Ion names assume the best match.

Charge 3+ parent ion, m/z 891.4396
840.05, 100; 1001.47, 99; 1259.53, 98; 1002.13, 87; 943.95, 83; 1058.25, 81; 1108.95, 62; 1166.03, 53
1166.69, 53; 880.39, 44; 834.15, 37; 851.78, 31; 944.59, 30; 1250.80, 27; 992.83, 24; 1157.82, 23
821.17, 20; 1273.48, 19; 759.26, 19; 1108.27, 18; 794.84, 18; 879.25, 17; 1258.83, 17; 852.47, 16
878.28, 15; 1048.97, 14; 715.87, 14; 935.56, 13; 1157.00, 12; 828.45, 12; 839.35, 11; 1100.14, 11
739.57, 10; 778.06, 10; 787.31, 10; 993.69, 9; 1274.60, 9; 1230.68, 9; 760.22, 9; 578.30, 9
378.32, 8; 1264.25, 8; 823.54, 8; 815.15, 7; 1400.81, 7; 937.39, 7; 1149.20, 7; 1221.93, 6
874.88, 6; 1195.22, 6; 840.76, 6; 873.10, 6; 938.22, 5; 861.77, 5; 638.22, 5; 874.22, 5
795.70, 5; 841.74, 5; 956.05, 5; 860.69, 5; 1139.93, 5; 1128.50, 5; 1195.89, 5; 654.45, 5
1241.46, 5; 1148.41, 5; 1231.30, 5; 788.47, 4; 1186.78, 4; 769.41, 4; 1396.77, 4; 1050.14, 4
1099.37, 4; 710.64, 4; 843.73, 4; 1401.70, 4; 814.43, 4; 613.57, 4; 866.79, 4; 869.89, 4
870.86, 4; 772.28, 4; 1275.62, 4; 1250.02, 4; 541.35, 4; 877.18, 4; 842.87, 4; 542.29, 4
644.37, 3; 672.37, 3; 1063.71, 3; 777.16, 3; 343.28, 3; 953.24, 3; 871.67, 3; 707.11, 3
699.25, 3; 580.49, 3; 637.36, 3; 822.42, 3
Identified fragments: b4 343.28 | y3 378.32 | y5 578.30 | b7 672.37 | y13^2 or a8 759.26 | b8-H2O 769.41 | b8 787.31 | b8+i 788.47 | y14^2 794.84 | y7 821.17 | y15^2 851.78 | y17^2 943.95 | y18^2 1001.47 | y20^2 1108.27 | y21^2 1166.03 | y23^2 1258.83 | y11 1273.48 | y11+i 1274.60
ID: GVGEDTIDIANASRPINKNEAEAC[Carbamidomethyl]K
Estimated probability: 0.99
Lower-ranked matches: none close
Mods: carbamidomethylation on C24 | Molecular formula: C109H182N34O42S | Monoisotopic mass: 2671.2872 Da | Matched intensity: 28% | Bond coverage: 11 of 24 | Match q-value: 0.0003 | Source protein: Phosphonate ABC transporter substrate-binding protein (E0H31_21360, A0A8G2MNJ0) | Location: 73-97 | Observed mass: 2671.297 Da

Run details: Sample details: material: root nodule bacteroids. Digestion of the proteins employed trypsin. For these measurements the instrument was LTQ Orbitrap and fragmentation was done by CID. Expect fragment mass errors of up to 0.5 m/z.